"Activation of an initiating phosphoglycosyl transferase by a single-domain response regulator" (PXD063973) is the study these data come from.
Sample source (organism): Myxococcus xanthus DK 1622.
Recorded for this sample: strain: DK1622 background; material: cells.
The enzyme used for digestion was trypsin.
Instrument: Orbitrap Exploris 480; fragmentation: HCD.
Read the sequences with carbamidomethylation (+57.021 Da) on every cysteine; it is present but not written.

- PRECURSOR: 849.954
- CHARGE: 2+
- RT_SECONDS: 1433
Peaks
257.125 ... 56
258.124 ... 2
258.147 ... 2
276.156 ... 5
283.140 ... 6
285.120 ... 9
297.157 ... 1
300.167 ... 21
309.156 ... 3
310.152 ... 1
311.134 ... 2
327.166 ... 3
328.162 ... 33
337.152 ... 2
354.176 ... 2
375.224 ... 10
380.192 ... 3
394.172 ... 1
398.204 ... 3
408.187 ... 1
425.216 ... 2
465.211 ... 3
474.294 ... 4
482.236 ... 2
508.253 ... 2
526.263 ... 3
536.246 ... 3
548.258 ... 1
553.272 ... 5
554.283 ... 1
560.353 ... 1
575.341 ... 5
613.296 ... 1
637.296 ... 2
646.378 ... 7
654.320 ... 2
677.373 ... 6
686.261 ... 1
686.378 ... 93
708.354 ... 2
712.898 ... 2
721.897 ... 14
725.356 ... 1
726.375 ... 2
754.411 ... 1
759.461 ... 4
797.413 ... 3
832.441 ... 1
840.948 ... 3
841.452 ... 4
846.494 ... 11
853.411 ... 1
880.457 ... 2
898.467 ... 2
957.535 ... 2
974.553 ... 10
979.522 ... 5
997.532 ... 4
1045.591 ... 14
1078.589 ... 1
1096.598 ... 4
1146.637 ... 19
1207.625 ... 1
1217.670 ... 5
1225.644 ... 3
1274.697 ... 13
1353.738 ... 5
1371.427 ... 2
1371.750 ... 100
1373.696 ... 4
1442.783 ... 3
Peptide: AANAPGATAQSLATVVEK [confident]
PTMs: none | Calculated monoisotopic mass: 1697.8948 Da | Share of listed intensity explained: 89% | Bonds covered: 14 of 17 | Source protein: Organic solvent ABC transporter (MXAN_3745, Q1D5Z6) | Precursor neutral mass: 1697.893 Da | Residues the ladder does not order: A1-N3, E17-K18
Identified fragments: 257.13 -> b3+, 258.15 -> y2-H2O+, 276.16 -> y2+, 283.14 -> internal-NAP, 297.16 -> internal-APGA, 300.17 -> a4+, 310.15 -> b4-H2O+, 311.13 -> b4-NH3+, 327.17 -> internal-PGAT, 328.16 -> b4+, 354.18 -> internal-ANAP, 375.22 -> y3+, 398.20 -> internal-PGATA, 408.19 -> b5-NH3+, 425.22 -> b5+, 465.21 -> b6-NH3+, 474.29 -> y4+, 482.24 -> b6+, 526.26 -> internal-PGATAQ, 536.25 -> b7-NH3+, 553.27 -> b7+, 575.34 -> y5+, 637.30 -> b8-NH3+, 646.38 -> y6+, 654.32 -> b8+, 677.37 -> y14-H2O++, 686.38 -> y14++, 712.90 -> y15-H2O++, 721.90 -> y15++, 725.36 -> b9+, 759.46 -> y7+, 840.95 -> precursor-H2O++, 841.45 -> precursor-H2O++ isotope, 846.49 -> y8+, 853.41 -> b10+, 957.54 -> y9-NH3+, 974.55 -> y9+, 1045.59 -> y10+, 1146.64 -> y11+, 1217.67 -> y12+, 1274.70 -> y13+, 1353.74 -> y14-H2O+, 1371.75 -> y14+, 1442.78 -> y15+